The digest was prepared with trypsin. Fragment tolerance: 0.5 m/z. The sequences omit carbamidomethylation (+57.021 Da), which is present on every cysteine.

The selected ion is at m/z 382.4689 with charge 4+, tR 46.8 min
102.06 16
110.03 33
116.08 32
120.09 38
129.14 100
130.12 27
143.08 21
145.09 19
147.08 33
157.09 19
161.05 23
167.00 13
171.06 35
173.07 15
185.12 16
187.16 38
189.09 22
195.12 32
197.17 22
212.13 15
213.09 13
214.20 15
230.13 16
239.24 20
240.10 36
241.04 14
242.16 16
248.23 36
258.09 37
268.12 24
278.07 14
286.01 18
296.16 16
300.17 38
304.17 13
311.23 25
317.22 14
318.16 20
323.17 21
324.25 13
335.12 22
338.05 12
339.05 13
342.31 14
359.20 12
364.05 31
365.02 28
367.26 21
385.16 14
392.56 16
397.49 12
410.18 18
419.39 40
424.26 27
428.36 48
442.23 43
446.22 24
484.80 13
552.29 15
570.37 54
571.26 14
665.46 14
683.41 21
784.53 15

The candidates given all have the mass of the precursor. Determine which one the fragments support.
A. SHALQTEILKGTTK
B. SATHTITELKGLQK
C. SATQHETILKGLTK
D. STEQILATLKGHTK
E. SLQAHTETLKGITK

(D)

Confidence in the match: very high, 99%
Assignments: 110.03: immonium H, 129.14: y1-H2O, 147.08: y1, 171.06: b2-H2O, 189.09: b2, 230.13: y2-H2O, 248.23: y2, 300.17: b3-H2O, 318.16: b3, 367.26: y3-H2O, 385.16: y3, 424.26: y4-H2O, 428.36: y8²⁺, 442.23: y4, 446.22: b4, 484.80: y9²⁺, 570.37: y5, 571.26: y5 13C, 665.46: y6-H2O, 683.41: y6, 784.53: y7